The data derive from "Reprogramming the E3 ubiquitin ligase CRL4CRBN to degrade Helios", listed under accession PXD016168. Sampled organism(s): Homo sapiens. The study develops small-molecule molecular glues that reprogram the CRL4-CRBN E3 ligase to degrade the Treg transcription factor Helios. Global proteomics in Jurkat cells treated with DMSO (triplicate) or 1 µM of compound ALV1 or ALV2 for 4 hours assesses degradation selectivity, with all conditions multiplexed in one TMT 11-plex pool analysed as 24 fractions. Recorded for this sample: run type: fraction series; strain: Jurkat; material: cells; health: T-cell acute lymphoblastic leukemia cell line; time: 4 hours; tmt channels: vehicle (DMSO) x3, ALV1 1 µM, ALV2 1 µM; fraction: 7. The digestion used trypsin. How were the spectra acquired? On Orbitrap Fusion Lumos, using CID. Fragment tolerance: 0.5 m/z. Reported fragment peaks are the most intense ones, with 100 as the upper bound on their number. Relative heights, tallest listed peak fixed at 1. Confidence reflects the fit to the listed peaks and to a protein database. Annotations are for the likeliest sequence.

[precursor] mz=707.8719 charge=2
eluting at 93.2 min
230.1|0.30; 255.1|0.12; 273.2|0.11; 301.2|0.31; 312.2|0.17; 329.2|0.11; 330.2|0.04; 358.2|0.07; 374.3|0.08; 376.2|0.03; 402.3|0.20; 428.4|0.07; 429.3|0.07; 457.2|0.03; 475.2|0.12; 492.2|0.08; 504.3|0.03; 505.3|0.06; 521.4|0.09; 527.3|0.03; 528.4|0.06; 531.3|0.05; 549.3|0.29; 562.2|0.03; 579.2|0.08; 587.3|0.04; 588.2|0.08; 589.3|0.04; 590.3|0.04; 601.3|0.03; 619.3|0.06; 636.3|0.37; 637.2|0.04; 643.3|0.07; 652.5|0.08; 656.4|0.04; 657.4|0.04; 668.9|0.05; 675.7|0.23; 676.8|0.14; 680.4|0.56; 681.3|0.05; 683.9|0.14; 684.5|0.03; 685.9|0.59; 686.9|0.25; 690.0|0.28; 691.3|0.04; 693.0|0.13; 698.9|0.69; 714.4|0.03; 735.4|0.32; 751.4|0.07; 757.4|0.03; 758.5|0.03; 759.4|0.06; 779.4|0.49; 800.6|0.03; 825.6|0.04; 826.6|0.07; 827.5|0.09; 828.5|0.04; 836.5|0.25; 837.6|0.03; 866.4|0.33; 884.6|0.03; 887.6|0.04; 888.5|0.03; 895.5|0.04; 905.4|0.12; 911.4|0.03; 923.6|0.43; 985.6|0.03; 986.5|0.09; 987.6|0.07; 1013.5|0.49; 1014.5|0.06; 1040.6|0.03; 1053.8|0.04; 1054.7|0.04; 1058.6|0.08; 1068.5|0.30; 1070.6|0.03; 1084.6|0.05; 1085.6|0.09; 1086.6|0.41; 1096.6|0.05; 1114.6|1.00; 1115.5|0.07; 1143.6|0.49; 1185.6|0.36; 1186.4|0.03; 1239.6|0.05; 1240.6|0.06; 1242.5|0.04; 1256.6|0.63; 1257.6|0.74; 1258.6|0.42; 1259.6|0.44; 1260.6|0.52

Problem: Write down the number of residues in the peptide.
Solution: It contains 11 residues.

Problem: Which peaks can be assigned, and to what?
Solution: y3 +GPR (329.2); y4 +Y (492.2); y5 +S (579.2); y6 +G (636.3); y7 +V (735.4); y8 +M (866.4); y9 +F (1013.5); y10 +T (1114.6); b1 +(+229.16)-A (301.2); b2 +T (402.3); b3 +F (549.3); b4 +M (680.4); b5 +V (779.4); b6 +G (836.5); b7 +S (923.6); b8 +Y (1086.6); b9 +G (1143.6); b10 +P (1240.6); y2-NH3 (255.1); y3-NH3 (312.2); y4-NH3 (475.2); y5-NH3 (562.2); y6-NH3 (619.3); y10-H2O (1096.6); b3-H2O (531.3); b7-H2O (905.4); b8-H2O (1068.5); a1 (273.2); a2 (374.3); a3 (521.4); a4 (652.5); a5 (751.4); a7 (895.5); a8 (1058.6); parent-H2O 2+ (698.9); y6 isotope (637.2); b4 isotope (681.3); b6 isotope (837.6); y9 isotope (1014.5); y10 isotope (1115.5)

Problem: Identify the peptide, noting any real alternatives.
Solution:
  (+229.16)-ATFMVGSYGPR (confidence 0.99)

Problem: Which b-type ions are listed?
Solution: b1, b2, b3, b4, b5, b6, b7, b8, b9 and b10.